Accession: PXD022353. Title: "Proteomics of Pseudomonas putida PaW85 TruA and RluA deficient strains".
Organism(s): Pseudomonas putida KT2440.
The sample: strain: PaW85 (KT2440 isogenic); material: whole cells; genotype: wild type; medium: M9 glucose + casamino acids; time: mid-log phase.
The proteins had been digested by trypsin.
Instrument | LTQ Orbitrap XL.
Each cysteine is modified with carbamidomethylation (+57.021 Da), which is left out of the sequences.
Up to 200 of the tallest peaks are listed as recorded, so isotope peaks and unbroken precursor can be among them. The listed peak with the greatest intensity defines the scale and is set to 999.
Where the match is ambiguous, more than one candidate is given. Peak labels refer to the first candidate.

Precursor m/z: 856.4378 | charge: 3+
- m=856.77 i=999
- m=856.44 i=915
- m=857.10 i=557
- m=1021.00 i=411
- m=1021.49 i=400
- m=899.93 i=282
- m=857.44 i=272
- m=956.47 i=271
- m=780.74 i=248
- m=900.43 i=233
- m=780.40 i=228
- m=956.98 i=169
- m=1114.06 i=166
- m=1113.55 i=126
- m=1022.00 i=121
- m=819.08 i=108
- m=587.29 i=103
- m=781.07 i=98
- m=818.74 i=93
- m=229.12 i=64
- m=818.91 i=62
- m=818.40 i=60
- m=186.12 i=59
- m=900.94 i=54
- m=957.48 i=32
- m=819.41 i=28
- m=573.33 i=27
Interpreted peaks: y5 = 573.33, y10 2+ = 587.29, y14 2+ = 818.40, y15 2+ +Y = 899.93, y16 2+ +I = 956.47, y17 2+ +E = 1021.00, y19 2+ +GK = 1113.55, y20 3+ +L = 780.40, y21 3+ +D = 818.74, b2 +ID = 229.12, parent 3+ = 856.44, int GK = 186.12, y20 3+ M+1 = 780.74, y20 3+ M+2 = 781.07, y21 3+ M+1 = 819.08, y21 3+ M+2 = 819.41, parent 3+ M+1 = 856.77, parent 3+ M+2 = 857.10, parent 3+ M+3 = 857.44, y15 2+ M+1 = 900.43, y15 2+ M+2 = 900.94, y16 2+ M+1 = 956.98, y16 2+ M+2 = 957.48, y17 2+ M+1 = 1021.49, y17 2+ M+2 = 1022.00, y19 2+ M+1 = 1114.06
Hits:
1) IDLGKEIYYALDEAERDGILDR | 90%
Modifications: none; Formula: C113H179N29O39; Calculated mass: 2566.2915 Da; Share of listed intensity explained: 99%; Bonds covered: 9 of 21; Taxon: Pseudomonas putida; Stretches of unproven order: G4-K5, Y9-D12, E13-D17, G18-R22